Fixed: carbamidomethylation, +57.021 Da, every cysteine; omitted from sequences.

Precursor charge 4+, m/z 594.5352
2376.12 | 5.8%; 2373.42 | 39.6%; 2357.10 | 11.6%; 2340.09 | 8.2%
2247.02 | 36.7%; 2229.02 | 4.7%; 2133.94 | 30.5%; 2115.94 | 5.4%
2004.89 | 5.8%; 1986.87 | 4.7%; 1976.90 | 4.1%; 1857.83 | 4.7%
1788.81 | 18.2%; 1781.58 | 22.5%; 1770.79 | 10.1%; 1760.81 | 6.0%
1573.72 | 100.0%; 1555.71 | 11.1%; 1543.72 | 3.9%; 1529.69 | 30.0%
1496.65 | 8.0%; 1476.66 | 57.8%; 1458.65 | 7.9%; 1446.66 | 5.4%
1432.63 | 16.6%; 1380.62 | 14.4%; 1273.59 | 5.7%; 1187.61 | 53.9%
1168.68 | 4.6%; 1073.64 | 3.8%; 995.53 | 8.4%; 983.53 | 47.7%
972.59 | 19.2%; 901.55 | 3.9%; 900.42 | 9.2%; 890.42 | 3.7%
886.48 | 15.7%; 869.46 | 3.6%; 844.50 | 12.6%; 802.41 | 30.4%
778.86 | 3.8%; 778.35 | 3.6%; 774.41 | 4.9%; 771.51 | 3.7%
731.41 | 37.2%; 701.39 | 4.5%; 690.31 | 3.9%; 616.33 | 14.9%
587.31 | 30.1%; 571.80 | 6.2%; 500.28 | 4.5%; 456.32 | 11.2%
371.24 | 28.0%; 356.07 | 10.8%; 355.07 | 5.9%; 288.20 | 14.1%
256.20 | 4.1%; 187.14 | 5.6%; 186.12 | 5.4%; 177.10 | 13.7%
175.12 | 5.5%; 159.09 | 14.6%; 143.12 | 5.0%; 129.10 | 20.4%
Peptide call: KISSEAWPPVGTPPSSESEPVR, carrying a calcium ion in place of two protons (+37.947 Da) at an undetermined site
How sure: 0.40
Lower-ranked matches: something else, probability 0.60
Interpreted peaks: immonium W = 159.09, y(1) = 175.12, y(3)^2 = 186.12, y(3) = 371.24, y(4) = 500.28, y(5) = 587.31, b(6) = 616.33, y(13)^2 = 690.31, a(7) = 774.41, y(15)-H2O^2 = 778.35, y(15)-H2O^2 isotope = 778.86, b(7) = 802.41, y(14)-H2O = 1458.65, y(14) = 1476.66, y(15)-H2O = 1555.71, y(15) = 1573.72, a(17) = 1760.81, b(17)-H2O = 1770.79, b(17) = 1788.81, b(18)-H2O = 1857.83, a(19) = 1976.90, b(19)-H2O = 1986.87, b(19) = 2004.89, y(20)-H2O = 2115.94, y(20) = 2133.94, y(21)-H2O = 2229.02, y(21) = 2247.02

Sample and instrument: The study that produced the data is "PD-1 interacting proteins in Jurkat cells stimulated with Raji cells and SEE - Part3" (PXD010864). organism=Homo sapiens. Recorded for this sample: strain: Jurkat T cells with Raji B cells; material: cell lysate; extract: Strep-Tactin affinity purification of PD-1 complexes. Proteins were proteolysed with trypsin. Mass spectrometer: Orbitrap Fusion Lumos. Fragment m/z values are singly charged equivalents where a charge could be assigned, and as recorded otherwise.